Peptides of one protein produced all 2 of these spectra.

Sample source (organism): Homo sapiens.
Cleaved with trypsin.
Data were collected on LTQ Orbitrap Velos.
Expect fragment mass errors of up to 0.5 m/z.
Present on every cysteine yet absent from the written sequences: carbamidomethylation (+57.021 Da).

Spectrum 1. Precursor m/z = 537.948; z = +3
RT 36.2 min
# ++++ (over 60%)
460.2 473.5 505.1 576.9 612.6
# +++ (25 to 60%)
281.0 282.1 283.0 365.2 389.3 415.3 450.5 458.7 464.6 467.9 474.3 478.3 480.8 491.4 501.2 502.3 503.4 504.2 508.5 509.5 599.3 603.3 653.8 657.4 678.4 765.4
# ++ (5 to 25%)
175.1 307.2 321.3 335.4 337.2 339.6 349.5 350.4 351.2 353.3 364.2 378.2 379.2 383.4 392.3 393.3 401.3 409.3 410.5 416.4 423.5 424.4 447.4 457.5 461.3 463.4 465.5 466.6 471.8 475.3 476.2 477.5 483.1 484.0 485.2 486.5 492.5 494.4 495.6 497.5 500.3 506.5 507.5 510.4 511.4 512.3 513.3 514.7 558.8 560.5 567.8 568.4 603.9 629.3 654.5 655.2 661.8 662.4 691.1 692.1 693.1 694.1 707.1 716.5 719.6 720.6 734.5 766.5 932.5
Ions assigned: y1 175.1; b5++ 281.0; y7++ 383.4; y3 389.3; b8++ 424.4; y4 460.2; y4 M+1 461.3; b9++ 467.9; b5 560.5; b11++ 576.9; b12++ 612.6; y13++ 655.2; y6 678.4; b14++ or y14-H2O++ 719.6; b7 734.5; y7 765.4; y7 M+1 766.5
Top hit: RFAQGSSLSFAAVDR
Posterior probability: 99%

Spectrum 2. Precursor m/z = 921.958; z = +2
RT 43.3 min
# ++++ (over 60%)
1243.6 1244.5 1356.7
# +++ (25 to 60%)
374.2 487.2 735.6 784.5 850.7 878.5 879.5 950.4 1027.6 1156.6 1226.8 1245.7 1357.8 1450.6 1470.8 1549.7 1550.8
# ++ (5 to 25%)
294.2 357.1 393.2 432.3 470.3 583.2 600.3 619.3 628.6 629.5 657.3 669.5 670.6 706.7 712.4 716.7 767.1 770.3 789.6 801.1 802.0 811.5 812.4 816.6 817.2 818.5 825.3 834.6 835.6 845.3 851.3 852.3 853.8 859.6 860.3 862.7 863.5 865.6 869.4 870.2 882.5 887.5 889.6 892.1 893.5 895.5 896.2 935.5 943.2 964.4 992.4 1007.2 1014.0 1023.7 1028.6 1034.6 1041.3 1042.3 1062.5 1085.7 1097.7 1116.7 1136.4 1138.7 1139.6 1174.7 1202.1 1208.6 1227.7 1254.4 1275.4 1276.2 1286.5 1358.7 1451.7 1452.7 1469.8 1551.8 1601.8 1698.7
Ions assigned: y2 294.2; b3-NH3 357.1; b3 374.2; y3 393.2; b4-NH3 470.3; b4 487.2; b5-NH3 583.2; b5 600.3; y5 669.5; y12++ 735.6; y13++ 801.1; y7-NH3 895.5; y8 1027.6; y8 M+1 1028.6; y9 1156.6; y10 1243.6; y10 M+1 1244.5; y11 1356.7; y11 M+1 1357.8; b12 1450.6; b12 M+1 1451.7; y12 1469.8; b13 1549.7; b13 M+1 1550.8
Top hit: NQMLISEDSRFEVFK
Posterior probability: 99%

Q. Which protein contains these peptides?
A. Inactive tyrosine-protein kinase 7 (PTK7, Q13308).

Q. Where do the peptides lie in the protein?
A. RFAQGSSLSFAAVDR (78-92), NQMLISEDSRFEVFK (448-462).

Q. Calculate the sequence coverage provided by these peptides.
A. The protein has 1070 residues and they cover 30 of them (3%).